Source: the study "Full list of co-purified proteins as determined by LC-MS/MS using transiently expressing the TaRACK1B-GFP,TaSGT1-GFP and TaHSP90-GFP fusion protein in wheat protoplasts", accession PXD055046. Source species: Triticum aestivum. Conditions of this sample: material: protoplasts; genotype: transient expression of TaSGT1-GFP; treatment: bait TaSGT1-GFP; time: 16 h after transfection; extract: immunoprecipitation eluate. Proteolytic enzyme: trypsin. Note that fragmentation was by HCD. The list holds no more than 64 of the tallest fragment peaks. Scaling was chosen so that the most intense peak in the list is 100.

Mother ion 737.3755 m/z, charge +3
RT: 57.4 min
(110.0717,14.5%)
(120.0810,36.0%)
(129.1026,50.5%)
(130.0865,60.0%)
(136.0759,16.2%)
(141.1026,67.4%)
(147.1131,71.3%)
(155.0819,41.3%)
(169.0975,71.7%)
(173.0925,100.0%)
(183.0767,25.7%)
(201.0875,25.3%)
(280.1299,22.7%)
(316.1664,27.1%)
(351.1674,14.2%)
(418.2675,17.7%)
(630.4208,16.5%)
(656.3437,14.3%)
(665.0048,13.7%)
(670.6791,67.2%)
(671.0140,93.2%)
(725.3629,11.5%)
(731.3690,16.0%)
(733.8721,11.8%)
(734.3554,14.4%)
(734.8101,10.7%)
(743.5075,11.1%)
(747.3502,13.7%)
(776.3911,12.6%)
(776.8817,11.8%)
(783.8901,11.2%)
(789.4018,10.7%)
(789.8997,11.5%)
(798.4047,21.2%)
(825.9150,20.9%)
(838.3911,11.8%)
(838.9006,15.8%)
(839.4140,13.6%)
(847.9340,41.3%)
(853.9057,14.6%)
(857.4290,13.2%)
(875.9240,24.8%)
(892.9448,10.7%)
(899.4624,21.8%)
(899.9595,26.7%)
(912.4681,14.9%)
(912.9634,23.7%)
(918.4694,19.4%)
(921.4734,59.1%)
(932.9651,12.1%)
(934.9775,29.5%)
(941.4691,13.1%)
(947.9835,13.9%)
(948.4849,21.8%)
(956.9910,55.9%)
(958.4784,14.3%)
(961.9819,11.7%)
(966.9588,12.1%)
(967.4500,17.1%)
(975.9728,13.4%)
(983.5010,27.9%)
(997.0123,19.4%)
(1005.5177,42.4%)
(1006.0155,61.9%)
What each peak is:
y1: 147.1131
y4: 418.2675
y6: 630.4208
y7: 743.5075
y13++: 733.8721
y14++: 798.4047
y15++: 847.9340
y16++: 921.4734
y17++: 956.9910
y18++: 1005.5177
y18+++: 670.6791
b2: 201.0875
y1-H2O: 129.1026
y1-NH3: 130.0865
y13-NH3++: 725.3629
y14-H2O++: 789.4018
y14-NH3++: 789.8997
y15-NH3++: 839.4140
y16-H2O++: 912.4681
y16-NH3++: 912.9634
y17-H2O++: 947.9835
y17-NH3++: 948.4849
y18-NH3++: 997.0123
b2-H2O: 183.0767
b3-H2O: 280.1299
b4-H2O: 351.1674
a2: 173.0925
precursor-H2O+++: 731.3690
internal AP-CO: 141.1026
internal AP: 169.0975
internal PAF: 316.1664
immonium F: 120.0810
y18+++ isotope: 671.0140
y18++ isotope: 1006.0155
Leading candidate: EAPAFVEQATEQQILVTGIK with a potassium ion in place of a proton (+37.956 Da) (unlocalised)
ID confidence: 90%
Neutral mass: 2209.105 Da